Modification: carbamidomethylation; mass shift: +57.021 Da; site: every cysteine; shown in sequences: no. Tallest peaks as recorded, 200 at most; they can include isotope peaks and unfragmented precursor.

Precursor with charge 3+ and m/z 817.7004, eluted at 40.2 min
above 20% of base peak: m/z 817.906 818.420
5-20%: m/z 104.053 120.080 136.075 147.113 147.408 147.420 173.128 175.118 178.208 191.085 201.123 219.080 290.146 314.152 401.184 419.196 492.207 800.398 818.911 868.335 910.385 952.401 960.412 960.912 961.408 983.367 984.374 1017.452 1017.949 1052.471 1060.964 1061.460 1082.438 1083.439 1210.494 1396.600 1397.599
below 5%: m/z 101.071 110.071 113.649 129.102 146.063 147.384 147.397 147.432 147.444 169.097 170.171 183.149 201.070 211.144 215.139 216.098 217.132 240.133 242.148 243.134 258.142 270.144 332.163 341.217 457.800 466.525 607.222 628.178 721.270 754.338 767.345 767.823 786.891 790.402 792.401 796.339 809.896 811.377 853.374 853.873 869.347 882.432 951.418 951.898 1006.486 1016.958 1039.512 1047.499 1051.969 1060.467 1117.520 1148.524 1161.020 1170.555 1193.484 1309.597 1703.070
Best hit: MSLSITNNGHSVQVDFNDSDDR
Certainty: 99%
Molecular formula: C99H155N31O40S
Calculated monoisotopic mass: 2450.0768 Da
Precursor error: +1.0 ppm
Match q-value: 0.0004
Interpreted peaks: imm. Q = 101.071 | imm. M = 104.053 | imm. H = 110.071 | imm. F = 120.080 | int(SL-CO) = 173.128 | y1 = 175.118 | a2 = 191.085 | b2-H2O = 201.070 | int(SL) = 201.123 | int(IT) = 215.139 | int(TN) = 216.098 | b2 = 219.080 | y2 = 290.146 | b3-H2O = 314.152 | b3 = 332.163 | b4-H2O = 401.184 | b4 = 419.196 | y4 = 492.207 | y5 = 607.222 | y6 = 721.270 | y13^2 = 767.345 | y7 = 868.335 | y7 M+1 = 869.347 | y17-H2O^2 = 951.418 | y17-NH3^2 = 951.898 | y17-NH3^2 M+1 = 952.401 | y17^2 = 960.412 | y17^2 M+1 = 960.912 | y17^2 M+2 = 961.408 | y8 = 983.367 | y8 M+1 = 984.374 | y18^2 = 1016.958 | y19-NH3^2 = 1051.969 | y19^2 = 1060.467 | y9 = 1082.438 | y9 M+1 = 1083.439 | y10-NH3 = 1193.484 | y10 = 1210.494 | y12 = 1396.600 | y12 M+1 = 1397.599

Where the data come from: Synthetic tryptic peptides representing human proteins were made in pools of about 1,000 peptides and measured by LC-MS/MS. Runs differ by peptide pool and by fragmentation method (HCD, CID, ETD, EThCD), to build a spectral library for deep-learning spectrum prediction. Synthetic tryptic peptide pools, 1 h LC gradient, Orbitrap Fusion Lumos, DDA with HCD, ion trap CID, ETD fragmentation methods. Experimental condition: run type: standard; material: synthetic tryptic peptide pool. Fragment ions were generated by HCD. These are synthetic peptides, not a digest.